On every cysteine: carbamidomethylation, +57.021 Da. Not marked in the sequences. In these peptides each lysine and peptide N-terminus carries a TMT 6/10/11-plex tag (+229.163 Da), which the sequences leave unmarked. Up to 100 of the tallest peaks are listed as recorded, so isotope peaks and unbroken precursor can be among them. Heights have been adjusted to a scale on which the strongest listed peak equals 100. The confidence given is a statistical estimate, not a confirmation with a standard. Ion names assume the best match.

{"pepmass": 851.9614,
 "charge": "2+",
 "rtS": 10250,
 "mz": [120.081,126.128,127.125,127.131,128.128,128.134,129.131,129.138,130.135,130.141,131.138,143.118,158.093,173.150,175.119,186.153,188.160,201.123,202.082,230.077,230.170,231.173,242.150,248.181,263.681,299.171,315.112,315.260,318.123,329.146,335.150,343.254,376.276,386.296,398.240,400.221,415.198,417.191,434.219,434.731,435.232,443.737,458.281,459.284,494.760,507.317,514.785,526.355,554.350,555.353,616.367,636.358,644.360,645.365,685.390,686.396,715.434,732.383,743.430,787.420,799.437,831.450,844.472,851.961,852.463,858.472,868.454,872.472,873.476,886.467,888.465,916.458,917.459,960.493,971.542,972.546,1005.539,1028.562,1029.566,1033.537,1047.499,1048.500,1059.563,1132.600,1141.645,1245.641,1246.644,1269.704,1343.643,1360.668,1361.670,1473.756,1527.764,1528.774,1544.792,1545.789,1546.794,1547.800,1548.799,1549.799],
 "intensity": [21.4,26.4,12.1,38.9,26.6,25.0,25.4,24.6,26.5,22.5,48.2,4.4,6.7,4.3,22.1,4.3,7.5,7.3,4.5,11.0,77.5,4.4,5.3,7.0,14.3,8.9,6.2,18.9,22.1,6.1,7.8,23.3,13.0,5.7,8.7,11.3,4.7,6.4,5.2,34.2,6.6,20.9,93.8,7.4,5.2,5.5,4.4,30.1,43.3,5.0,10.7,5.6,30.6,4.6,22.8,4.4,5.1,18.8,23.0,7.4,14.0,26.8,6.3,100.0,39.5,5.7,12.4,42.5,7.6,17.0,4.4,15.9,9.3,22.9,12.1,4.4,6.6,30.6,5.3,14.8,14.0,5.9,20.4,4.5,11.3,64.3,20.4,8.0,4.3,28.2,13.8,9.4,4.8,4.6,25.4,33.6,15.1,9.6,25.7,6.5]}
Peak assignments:
175.12,y1
335.15,y2
434.22,y3
732.38,y6
831.45,y7
960.49,y8
1059.56,y9
1245.64,y10
1360.67,y11
343.25,b1
458.28,b2
644.36,b3
743.43,b4
872.47,b5
971.54,b6
1028.56,b7
1141.65,b8
1269.70,b9
158.09,y1-17
318.12,y2-17
417.19,y3-17
1343.64,y11-17
315.26,a1
616.37,a3
715.43,a4
844.47,a5
851.96,parent^2+
242.15,int. LQ
299.17,int. GLQ
398.24,int. VGLQ
415.20,int. WVE
230.17,tag ion
126.13,tag reporter
127.13,tag reporter
127.13,tag reporter
128.13,tag reporter
128.13,tag reporter
129.13,tag reporter
129.14,tag reporter
130.14,tag reporter
130.14,tag reporter
131.14,tag reporter
231.17,tag ion M+1
459.28,b2 M+1
645.37,b3 M+1
852.46,parent^2+ M+1
873.48,b5 M+1
972.55,b6 M+1
1029.57,b7 M+1
1246.64,y10 M+1
1361.67,y11 M+1
Proposed peptide: LDWVEVGLQVCR
Match confidence: 99%
Other contenders: none found
Chemical formula: C73[13C]4H124N19[15N]O21S
Calculated monoisotopic mass: 1701.9075 Da
Precursor mass error: +0.4 ppm
Bonds covered: 11 of 11
Source protein: Pre-mRNA-processing-splicing factor 8 (PRPF8, Q6P2Q9)
Taxon: Homo sapiens
Precursor neutral mass: 1701.908 Da

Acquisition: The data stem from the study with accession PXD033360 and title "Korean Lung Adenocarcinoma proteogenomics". The sample was prepared from Homo sapiens. Proteins were cut into peptides with trypsin. The mass spectrometer used was Q Exactive, with HCD as the fragmentation method.